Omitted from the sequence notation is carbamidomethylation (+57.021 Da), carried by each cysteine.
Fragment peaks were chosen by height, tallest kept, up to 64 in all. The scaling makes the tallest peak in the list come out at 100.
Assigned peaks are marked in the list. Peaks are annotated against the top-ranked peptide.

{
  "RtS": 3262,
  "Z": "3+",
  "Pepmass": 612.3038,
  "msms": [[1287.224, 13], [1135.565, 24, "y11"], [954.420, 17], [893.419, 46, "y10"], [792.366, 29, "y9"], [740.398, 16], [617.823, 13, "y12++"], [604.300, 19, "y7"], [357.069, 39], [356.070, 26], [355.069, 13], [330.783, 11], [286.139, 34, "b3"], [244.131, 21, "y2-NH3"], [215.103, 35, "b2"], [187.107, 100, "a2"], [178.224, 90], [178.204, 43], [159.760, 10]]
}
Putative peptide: DVAVDTVK[GG]TGMGGATGNK
Certainty: fairly confident
Calculated monoisotopic mass: 1833.8891 Da | Mass error: +0.3 ppm | Matched intensity: 54% | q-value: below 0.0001 | Protein: Synaptojanin-1 (SYNJ1, O43426)

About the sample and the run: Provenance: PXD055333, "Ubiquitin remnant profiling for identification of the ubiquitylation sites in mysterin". Organism(s): Homo sapiens. Recorded for this sample: strain: HEK293T; material: cells; genotype: mysterin RING finger mutant (H4014N) overexpression; extract: K-ε-GG ubiquitin remnant peptide enrichment. The proteins were cleaved with trypsin. Fragmentation was carried out by HCD, with Orbitrap Fusion Lumos as the instrument.